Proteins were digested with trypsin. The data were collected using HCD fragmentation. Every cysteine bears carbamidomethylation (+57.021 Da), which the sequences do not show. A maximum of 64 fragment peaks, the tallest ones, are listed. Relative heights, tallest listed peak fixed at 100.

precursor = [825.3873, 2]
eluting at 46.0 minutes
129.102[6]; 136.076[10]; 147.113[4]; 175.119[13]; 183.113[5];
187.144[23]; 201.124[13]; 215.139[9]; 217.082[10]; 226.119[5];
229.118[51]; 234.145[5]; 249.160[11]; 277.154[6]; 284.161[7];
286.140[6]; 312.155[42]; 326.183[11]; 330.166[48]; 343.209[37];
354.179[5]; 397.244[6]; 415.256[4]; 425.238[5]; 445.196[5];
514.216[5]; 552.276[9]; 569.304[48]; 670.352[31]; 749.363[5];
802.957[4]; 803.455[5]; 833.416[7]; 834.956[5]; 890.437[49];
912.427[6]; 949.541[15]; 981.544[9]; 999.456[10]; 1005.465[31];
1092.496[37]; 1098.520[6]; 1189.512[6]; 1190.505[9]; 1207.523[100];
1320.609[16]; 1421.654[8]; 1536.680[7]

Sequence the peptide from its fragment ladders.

Taking the precursor at m/z 825.3873 with its charge of 2+, we get a neutral mass of 1648.760 Da.

Reading from the C-terminal end, the y series starts at water plus a proton (19.018):
y1 175.119: +156.101 = R
y3 343.209: +168.090 = a gap (could be A + P, in either order)
y5 569.304: +226.095 = a gap (could be E + P, in either order)
y6 670.352: +101.048 = T
y7 833.416: +163.064 = Y
y8 890.437: +57.021 = G
y9 1005.465: +115.028 = D
y10 1092.496: +87.031 = S
y11 1207.523: +115.027 = possibly D
y12 1320.609: +113.086 = L/I
y13 1421.654: +101.045 = T
y14 1536.680: +115.026 = D
Subtract the last y ion from the whole peptide (MH+): 113.09 = L/I

b ions in order from the N-terminus, measured from a proton (1.007):
b2 229.118: +228.111 = a gap (could be D + L/I, or E + V, or M + P, in either order)
b3 330.166: +101.048 = T

That gives LDTL<115.027>SDGYT<226.095><168.090>R; these steps do not settle the rest. Each L may be isoleucine.

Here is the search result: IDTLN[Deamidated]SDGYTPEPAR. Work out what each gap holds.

N[Deamidated] accounts for the 115.027 gap (calc. 115.027).
PE accounts for the 226.095 gap (calc. 226.095).
PA accounts for the 168.090 gap (calc. 168.090).
The peptide's calculated mass is 1648.758 Da.

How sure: very high, 99%
Peaks accounted for:
y11 1207.523
b2 229.118
y8 890.437
b3 330.166
y5 569.304
b3-H2O 312.155
y3 343.209
y10 1092.496
y6 670.352
y9 1005.465
internal-TL-CO 187.144
y12 1320.609
y1 175.119
a2 201.124
y3-NH3 326.183
imm(Y) 136.076
internal-DT 217.082
y11-NH3 1190.505
internal-TL 215.139
y5-NH3 552.276
y13 1421.654
y7 833.416
y14 1536.680
y11-H2O 1189.512
b4-H2O 425.238
internal-DTLN[Deamidated] 445.196